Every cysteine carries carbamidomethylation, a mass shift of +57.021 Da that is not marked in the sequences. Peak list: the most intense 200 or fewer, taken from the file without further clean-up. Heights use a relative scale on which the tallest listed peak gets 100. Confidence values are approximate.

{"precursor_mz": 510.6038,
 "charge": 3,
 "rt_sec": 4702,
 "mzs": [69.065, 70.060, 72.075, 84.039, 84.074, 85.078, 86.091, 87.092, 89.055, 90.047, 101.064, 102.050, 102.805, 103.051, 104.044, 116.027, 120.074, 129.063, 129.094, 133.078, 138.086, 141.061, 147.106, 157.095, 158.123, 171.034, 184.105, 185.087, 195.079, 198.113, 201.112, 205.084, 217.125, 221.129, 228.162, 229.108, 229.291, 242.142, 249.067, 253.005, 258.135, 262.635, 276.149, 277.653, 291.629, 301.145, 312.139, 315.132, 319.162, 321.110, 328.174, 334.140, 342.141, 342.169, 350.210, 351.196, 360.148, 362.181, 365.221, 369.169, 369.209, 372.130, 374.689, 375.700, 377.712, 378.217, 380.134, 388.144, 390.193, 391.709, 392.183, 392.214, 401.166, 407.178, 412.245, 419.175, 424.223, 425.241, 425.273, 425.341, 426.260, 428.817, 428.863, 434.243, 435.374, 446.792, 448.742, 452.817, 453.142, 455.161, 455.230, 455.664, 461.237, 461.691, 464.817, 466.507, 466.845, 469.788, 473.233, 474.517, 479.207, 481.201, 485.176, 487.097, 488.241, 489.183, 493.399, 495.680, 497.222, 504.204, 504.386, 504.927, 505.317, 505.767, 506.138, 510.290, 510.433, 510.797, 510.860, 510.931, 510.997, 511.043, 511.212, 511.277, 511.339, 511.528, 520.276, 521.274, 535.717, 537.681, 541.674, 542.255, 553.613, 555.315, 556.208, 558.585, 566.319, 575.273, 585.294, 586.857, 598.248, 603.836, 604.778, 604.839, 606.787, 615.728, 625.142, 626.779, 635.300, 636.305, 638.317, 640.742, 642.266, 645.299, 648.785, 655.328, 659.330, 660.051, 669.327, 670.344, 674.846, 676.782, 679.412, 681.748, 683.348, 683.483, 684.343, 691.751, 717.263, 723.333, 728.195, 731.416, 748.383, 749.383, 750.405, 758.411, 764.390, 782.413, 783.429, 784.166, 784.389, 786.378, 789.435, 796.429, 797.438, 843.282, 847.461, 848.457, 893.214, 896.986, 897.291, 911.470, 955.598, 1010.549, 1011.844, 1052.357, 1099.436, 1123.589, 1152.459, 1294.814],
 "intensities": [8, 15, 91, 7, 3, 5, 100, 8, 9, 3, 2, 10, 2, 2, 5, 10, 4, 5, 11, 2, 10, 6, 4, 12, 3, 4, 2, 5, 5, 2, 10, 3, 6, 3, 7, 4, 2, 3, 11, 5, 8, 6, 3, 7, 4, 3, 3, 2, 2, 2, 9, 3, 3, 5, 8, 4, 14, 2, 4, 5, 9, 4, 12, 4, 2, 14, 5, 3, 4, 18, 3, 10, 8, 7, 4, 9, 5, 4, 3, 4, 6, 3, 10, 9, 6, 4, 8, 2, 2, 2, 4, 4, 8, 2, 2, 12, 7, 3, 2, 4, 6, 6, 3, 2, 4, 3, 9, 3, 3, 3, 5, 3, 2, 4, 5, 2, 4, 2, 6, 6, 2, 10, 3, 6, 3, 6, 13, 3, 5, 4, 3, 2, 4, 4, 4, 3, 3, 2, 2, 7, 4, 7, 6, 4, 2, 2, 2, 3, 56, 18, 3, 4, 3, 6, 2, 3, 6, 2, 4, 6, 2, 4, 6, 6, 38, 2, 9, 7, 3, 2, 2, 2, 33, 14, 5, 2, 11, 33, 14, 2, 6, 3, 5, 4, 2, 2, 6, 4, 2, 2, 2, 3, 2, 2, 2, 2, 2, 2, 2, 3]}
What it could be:
* VIHGFEVLDLMEK (very high)
Formula: C70H112N16O20S | Precursor mass error: -4.2 ppm | Explained intensity: 23% | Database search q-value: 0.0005 | Protein match: Peptidyl-prolyl cis-trans isomerase (L484_022452, W9QZY6) | Location: 168-180 | Precursor neutral mass: 1528.790 Da | Residues the ladder does not order: V1-I2, G4-F5, E12-K13
Identified fragments: y2 = 276.15, b5^2 = 277.65, internal GFE = 334.14, b3 = 350.21, y6^2 = 374.69, b7^2 = 391.71, b7^2 iso1 = 392.21, y7^2 = 424.22, prec-NH3^3 = 504.93, b9^2 = 505.77, y4 = 520.28, y5 = 635.30, y5 iso1 = 636.31, y11^2 = 659.33, b6 = 683.35, y6 = 748.38, y6 iso1 = 749.38, b7-H2O = 764.39, b7 = 782.41, y7 = 847.46, y7 iso1 = 848.46, b10 = 1123.59

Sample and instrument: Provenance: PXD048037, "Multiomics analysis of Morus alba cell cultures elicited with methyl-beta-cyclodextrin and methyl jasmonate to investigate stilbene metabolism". The specimen is from Morus alba. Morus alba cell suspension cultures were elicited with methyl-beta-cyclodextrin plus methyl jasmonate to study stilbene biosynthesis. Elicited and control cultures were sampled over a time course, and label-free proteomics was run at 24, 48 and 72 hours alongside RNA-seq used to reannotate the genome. Conditions of this sample: material: suspension culture cells; extract: total protein, phenol extraction, tryptic digest; time: 24 h. For digestion, trypsin was used. Data were collected with CID fragmentation on 6550 iFunnel Q-TOF LC/MS.